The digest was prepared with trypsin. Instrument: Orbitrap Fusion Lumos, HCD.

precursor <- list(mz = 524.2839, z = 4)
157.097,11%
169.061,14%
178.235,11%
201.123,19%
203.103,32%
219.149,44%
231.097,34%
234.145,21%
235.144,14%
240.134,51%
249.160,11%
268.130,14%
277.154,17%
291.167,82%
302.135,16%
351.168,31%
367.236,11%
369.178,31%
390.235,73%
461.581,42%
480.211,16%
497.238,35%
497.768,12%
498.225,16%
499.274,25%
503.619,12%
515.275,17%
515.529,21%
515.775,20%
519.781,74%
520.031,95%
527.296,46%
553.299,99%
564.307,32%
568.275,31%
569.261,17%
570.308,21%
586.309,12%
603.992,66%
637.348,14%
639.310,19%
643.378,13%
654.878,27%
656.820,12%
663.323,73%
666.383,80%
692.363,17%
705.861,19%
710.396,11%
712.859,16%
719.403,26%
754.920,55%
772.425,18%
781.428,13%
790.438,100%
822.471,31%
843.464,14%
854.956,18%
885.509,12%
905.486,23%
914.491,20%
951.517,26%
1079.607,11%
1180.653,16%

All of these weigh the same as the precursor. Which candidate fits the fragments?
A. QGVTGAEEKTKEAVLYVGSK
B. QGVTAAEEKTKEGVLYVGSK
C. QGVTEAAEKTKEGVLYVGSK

QGVTEAAEKTKEGVLYVGSK, option C. A count of matched b and y ions gives 10 for A, 16 for B and 20 for C.

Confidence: 99%
Matched peaks:
mz,ion
790.438,y15++
553.299,y5
520.031,parent-NH3++++
291.167,y3
666.383,y6
519.781,parent-H2O++++
390.235,y4
603.992,y17+++
754.920,y14++
527.296,y15+++
497.238,b5-H2O
231.097,internal-TE
203.103,internal-TE-CO
822.471,y8
369.178,b4-NH3
568.275,b6-H2O
654.878,y12++
719.403,y13++
951.517,y9
905.486,y17++
570.308,y16+++
234.145,y2
639.310,b7-H2O
201.123,internal-VT
705.861,b14-H2O++
854.956,y16++
569.261,b6-NH3
277.154,y5++
302.135,internal-TEA
1180.653,y11
498.225,b5-NH3
268.130,b3-NH3
169.061,b2-NH3
781.428,y15-H2O++
656.820,b13-NH3++
503.619,y14+++
710.396,y13-H2O++
1079.607,y10
157.097,internal-GV